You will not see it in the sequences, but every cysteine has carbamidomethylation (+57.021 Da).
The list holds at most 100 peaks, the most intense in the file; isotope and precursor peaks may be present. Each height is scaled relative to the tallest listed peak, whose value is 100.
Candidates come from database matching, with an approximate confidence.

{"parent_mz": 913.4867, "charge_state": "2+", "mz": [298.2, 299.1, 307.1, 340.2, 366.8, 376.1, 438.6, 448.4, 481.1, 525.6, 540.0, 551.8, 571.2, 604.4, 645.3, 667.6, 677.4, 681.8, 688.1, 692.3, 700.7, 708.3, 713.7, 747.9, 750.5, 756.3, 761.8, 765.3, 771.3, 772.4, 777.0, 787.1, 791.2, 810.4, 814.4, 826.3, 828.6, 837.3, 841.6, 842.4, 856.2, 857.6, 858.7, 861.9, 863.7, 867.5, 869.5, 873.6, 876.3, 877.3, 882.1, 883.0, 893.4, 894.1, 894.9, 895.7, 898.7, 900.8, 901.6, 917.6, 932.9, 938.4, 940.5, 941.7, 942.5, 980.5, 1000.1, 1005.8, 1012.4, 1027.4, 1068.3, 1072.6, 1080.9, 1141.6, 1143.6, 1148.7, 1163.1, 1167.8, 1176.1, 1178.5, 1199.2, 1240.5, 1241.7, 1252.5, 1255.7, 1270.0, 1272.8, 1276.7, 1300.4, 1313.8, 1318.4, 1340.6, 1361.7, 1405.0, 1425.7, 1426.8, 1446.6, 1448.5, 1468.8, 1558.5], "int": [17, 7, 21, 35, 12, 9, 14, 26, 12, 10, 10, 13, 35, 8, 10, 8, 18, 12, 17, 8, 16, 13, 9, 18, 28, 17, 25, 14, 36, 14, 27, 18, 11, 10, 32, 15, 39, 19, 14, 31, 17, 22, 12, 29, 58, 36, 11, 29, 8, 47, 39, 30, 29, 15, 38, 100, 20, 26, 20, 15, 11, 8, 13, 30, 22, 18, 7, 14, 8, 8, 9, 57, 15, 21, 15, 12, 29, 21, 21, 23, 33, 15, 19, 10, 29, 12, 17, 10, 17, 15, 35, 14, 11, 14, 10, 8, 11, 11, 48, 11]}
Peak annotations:
| m/z | ion |
|---|---|
| 571.2 | y5 |
| 771.3 | y7 +AE |
| 842.4 | y8 +A |
| 941.7 | y9 +V |
| 1012.4 | y10 +A |
| 1141.6 | y11 +E |
| 1240.5 | y12 +V |
| 1468.8 | y14 +EV |
| 814.4 | b7 |
| 1255.7 | b12 |
| 1425.7 | b14 +IG |
| 340.2 | b3-H2O |
| 867.5 | b8-H2O |
| 1027.4 | a10 |
| 772.4 | y7 M+1 |
| 942.5 | y9 M+1 |
| 1426.8 | b14 M+1 |
Shortlist:
* FPLEVVEAVAAEIGPER (fairly high, 85%)
Mods: none
Theoretical neutral mass: 1824.9622 Da
Precursor error: -1.8 ppm
Explained intensity: 21%
Protein match: NADH:flavin oxidoreductase/NADH oxidase N-terminal domain-containing protein (KP509_04G057800, A0A8T2V0P9)
Taxon: Ceratopteris richardii
Precursor neutral mass: 1824.959 Da
Residues whose order the peaks leave open: F1-L3, E4-V5, A11-E12, I13-G14, P15-R17

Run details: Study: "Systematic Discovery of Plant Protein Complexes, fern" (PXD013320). Sample origin: Ceratopteris richardii. Sample conditions: run type: fraction series; material: frond extract; extract: native extract, size exclusion chromatography. Proteins were cut into peptides with trypsin. Instrument: Orbitrap Fusion. The fragment scans are low resolution (about ±0.5 m/z).